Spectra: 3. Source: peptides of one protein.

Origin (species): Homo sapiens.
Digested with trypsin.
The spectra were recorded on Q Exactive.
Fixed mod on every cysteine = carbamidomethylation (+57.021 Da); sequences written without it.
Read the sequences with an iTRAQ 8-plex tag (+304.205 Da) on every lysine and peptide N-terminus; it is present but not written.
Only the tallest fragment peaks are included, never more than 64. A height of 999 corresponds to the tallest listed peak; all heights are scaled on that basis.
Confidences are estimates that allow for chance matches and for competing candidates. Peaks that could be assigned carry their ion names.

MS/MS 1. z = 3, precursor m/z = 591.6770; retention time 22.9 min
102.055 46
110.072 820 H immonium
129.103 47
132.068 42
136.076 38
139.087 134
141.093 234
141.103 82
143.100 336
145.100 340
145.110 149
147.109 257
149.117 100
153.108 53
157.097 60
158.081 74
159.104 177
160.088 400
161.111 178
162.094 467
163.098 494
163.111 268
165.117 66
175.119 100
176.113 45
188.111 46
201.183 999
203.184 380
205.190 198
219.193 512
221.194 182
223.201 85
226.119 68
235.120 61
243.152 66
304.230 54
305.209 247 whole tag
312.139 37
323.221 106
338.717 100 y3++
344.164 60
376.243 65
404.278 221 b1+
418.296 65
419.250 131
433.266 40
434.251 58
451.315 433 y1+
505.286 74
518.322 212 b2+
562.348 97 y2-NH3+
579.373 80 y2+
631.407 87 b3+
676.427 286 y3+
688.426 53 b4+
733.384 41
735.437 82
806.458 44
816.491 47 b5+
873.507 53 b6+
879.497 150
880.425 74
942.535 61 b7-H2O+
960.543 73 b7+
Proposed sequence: VNIGQGSHPQK
Match confidence: very strong
Next best: none found

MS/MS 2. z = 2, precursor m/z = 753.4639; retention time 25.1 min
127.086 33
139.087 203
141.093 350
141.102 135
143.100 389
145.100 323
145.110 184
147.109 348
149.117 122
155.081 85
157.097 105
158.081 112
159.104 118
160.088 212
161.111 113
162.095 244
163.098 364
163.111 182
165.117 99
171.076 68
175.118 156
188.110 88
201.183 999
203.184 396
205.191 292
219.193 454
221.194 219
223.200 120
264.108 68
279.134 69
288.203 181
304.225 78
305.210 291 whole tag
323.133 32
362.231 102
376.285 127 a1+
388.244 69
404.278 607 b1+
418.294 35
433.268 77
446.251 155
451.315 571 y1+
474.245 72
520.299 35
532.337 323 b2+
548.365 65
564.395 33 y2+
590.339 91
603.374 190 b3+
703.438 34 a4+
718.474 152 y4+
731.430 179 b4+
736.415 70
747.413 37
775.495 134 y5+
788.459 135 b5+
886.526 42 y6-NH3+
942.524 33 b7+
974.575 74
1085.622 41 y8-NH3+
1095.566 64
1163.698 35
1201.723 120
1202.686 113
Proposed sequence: VQAQGPGLK
Match confidence: very strong
Next best: none found

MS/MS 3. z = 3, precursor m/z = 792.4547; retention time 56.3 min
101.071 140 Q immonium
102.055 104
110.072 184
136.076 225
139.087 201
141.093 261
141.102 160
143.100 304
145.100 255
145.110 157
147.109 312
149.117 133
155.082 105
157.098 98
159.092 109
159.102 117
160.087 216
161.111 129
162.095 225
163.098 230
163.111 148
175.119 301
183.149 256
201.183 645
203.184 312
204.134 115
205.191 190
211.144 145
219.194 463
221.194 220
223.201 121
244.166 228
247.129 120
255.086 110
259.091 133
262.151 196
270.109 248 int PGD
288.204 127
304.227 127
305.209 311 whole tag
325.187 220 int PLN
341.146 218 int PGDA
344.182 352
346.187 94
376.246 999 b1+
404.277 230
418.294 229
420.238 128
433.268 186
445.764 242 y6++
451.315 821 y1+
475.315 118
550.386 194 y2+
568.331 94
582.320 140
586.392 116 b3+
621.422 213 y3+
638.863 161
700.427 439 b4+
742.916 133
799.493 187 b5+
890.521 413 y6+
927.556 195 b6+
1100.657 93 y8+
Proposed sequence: APLNVQFNSPLPGDAVK
Match confidence: very strong
Next best: none found

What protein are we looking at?
Filamin-B (FLNB, O75369).